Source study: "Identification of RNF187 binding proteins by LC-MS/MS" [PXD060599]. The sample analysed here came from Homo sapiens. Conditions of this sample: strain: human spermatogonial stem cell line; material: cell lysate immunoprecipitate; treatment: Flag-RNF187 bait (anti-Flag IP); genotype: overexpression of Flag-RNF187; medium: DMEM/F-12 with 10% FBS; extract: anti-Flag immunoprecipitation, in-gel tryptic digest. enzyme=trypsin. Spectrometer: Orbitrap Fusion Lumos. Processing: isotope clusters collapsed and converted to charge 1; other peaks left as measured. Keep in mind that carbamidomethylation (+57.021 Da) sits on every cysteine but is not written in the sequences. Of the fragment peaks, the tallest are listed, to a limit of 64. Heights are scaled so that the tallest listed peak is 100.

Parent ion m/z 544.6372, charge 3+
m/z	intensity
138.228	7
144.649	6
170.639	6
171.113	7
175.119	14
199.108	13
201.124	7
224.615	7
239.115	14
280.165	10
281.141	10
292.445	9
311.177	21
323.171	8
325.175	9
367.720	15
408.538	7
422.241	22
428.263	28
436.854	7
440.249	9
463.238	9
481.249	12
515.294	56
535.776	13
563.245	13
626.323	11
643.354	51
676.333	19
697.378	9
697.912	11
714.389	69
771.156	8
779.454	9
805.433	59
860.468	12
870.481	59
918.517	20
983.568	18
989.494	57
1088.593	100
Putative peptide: THKNPALK[Formyl]AQSGPVR
P(correct): 90%
Modified residues: formylation on K8
Molecular formula: C70H118N24O21
Precursor error: -0.3 ppm
Backbone bonds with an ion: 9 of 14
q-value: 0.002
Taxon: Homo sapiens
Neutral mass: 1630.890 Da
Ions assigned:
175.119 → y1
428.263 → y4
515.294 → y5
643.354 → y6
714.389 → y7
870.481 → y8
983.568 → y9
239.115 → b2
481.249 → b4
325.175 → b6(2+)
918.517 → b8
626.323 → y6-NH3
463.238 → b4-H2O
281.141 → b5-NH3(2+)